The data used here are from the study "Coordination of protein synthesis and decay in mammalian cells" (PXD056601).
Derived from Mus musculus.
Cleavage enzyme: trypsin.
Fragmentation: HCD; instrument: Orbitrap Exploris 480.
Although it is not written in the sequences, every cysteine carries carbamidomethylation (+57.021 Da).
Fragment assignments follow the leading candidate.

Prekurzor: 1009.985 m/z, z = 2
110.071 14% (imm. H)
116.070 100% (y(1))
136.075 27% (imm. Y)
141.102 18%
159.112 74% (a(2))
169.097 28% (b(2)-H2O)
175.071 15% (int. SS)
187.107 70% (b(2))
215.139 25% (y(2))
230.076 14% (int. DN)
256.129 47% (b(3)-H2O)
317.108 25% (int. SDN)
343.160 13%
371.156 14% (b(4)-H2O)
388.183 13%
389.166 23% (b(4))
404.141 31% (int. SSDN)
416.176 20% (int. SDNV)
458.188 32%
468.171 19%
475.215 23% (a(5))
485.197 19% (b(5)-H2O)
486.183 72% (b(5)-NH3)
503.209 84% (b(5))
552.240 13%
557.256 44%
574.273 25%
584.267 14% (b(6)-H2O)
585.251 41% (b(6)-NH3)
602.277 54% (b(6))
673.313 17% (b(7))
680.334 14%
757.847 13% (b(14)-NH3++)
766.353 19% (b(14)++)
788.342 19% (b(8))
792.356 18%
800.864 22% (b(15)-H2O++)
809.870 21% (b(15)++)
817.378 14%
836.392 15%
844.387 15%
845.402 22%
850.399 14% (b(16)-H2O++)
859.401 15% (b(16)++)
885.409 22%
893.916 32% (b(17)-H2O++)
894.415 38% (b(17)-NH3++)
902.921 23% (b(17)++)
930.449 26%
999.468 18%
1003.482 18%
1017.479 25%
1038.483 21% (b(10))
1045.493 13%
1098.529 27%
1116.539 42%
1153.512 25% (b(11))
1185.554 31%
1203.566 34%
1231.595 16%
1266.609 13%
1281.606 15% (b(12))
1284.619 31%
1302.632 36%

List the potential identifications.
VSSDNVADLHDKYSSVSVP - very high